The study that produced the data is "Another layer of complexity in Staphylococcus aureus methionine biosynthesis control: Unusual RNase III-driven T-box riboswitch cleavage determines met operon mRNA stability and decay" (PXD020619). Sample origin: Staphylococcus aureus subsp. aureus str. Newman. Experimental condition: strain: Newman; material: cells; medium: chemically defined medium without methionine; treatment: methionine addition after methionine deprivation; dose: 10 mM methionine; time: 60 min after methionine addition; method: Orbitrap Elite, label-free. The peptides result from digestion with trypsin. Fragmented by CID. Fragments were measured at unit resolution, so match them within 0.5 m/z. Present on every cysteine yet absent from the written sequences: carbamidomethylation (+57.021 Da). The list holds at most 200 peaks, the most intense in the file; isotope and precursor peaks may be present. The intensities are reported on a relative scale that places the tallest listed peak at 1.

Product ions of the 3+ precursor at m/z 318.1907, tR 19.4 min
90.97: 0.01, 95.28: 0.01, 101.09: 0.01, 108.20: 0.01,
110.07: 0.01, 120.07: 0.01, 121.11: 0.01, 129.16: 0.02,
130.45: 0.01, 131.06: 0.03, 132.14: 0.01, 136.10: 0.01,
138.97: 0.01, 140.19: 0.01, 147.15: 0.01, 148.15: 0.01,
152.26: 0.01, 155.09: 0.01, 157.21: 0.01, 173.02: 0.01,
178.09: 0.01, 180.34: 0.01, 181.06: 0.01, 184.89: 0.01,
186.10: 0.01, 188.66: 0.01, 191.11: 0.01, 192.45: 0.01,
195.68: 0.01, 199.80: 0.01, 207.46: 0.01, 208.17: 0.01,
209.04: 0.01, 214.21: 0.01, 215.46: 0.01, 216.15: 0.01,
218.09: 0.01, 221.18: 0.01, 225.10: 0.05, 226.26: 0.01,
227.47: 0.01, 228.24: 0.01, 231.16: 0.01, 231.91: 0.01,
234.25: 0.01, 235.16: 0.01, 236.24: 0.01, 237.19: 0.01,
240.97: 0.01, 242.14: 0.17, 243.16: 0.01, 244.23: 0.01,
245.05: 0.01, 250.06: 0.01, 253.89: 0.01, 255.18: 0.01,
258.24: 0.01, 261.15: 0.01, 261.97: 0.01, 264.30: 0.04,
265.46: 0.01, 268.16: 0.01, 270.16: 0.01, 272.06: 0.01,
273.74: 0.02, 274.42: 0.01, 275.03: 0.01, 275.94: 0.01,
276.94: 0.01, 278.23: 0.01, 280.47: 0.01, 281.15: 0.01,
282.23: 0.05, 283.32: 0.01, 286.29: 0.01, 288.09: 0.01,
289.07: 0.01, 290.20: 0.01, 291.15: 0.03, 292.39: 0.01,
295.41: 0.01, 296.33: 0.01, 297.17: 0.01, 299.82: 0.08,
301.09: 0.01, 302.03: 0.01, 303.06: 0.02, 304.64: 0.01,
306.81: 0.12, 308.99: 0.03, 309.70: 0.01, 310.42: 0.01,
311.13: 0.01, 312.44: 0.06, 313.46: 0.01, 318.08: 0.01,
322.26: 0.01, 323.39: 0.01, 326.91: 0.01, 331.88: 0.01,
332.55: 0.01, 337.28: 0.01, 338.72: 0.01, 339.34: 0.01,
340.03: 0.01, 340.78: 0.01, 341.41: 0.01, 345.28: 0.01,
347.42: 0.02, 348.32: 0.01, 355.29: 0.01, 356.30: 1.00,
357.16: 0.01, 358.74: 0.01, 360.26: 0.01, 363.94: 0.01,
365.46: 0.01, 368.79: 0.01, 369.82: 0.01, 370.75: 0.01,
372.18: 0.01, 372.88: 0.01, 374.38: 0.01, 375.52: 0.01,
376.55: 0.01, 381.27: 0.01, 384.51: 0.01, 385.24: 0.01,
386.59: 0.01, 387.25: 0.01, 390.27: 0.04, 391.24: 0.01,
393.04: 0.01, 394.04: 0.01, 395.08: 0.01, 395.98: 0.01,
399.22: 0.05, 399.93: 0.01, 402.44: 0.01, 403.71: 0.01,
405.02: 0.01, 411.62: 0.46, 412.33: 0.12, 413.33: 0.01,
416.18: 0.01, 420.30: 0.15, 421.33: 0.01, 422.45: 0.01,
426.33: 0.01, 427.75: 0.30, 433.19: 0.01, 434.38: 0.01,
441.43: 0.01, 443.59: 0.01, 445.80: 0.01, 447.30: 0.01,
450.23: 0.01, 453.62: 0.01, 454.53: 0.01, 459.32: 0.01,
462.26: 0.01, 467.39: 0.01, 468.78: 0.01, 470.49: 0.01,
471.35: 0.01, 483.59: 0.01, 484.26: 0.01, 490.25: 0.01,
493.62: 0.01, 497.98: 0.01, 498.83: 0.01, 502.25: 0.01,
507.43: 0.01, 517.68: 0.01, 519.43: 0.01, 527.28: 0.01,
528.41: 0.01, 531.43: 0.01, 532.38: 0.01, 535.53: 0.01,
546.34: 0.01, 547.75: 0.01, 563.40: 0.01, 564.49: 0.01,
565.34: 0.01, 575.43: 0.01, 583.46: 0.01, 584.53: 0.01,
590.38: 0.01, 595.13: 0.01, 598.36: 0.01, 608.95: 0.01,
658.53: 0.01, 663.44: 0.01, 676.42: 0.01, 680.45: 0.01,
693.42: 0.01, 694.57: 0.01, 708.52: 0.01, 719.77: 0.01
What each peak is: 291.15 -> y3 +GSK | 390.27 -> y4 +V | 264.30 -> y5 2+ +H | 299.82 -> y6 2+ +A | 356.30 -> y7 2+ +L | 420.30 -> y8 2+ +Q | 242.14 -> b2 +LQ | 282.23 -> b5 2+ +LAH | 225.10 -> b2-NH3 | 411.62 -> y8-H2O 2+ or y8-NH3 2+ | 312.44 -> parent-H2O 3+ | 391.24 -> y4 M+1
ID: LQLAHVGSK (prob. 0.99)
Monoisotopic mass: 951.5502 Da
Precursor error: +0.1 ppm
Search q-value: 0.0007
Protein: Dihydrolipoyl dehydrogenase (lpdA, A0A0H3K8R2)
Location: 322-330
Protein's organism: Staphylococcus aureus
Observed mass: 951.550 Da
Order not fixed by the main ion series: G7-K9